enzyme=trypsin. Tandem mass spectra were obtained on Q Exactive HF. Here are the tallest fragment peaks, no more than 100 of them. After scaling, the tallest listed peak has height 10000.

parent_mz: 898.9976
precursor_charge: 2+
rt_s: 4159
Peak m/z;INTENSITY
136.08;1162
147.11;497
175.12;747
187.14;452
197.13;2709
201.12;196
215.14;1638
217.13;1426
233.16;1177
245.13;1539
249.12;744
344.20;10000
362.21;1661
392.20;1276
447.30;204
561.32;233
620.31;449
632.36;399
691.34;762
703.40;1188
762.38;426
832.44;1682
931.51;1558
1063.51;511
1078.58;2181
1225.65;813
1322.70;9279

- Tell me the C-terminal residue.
  Lysine, i.e. K.

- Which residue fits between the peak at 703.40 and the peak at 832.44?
  Taking the difference yields 129.04, in agreement with glutamine (Q) with deamidation, residue mass 129.04.

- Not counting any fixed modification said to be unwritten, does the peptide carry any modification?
  Yes, specifically deamidation on Q9.

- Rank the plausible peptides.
  LTFLPFFVQ(deam)AATEALK, confident, 99%

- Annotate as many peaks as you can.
  344.20  b3-H2O
1322.70  y12
197.13  b2-H2O
1078.58  y10
832.44  y8
362.21  b3
215.14  b2
931.51  y9
245.13  internal PF
217.13  internal PF-CO
392.20  internal PFF
703.40  y7
1225.65  y11
691.34  internal PFFVQ(deam)A
249.12  internal TF
147.11  y1
187.14  a2
620.31  internal PFFVQ(deam)
632.36  y6
561.32  y5

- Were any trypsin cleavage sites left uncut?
  Zero missed sites.

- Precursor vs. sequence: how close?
  Calculated m/z 898.9953 implies an error of +2.6 ppm.

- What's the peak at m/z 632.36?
  Peak m/z 632.36 -> y6: the last 6 residues (ATEALK), charge 1+.